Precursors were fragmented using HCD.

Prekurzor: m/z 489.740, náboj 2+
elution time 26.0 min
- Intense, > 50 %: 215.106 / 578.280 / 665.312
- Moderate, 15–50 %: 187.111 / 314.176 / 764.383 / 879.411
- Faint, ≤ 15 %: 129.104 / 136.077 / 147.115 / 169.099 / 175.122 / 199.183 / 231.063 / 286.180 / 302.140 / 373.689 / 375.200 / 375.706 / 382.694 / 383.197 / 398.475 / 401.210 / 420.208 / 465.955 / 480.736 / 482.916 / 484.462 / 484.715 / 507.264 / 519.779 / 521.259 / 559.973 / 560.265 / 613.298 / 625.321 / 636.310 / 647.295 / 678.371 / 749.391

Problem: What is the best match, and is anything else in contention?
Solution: VDVSGTMNR
P(correct): 0.99

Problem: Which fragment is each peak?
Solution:
175.122 y1
420.208 y3
521.259 y4
578.280 y5
665.312 y6
764.383 y7
382.694 y7^2+
879.411 y8
215.106 b2
314.176 b3
401.210 b4
560.265 y5-H2O
373.689 y7-H2O^2+
383.197 b4-H2O
187.111 a2
286.180 a3
480.736 p-H2O^2+
302.140 int(DVS)

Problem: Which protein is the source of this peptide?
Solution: Heat shock 70 kDa protein 4 (HSPA4, P34932), residues 295 to 303.

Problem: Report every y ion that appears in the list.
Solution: y1, y3, y4, y5, y6, y7 and y8.

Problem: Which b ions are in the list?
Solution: b2, b3 and b4.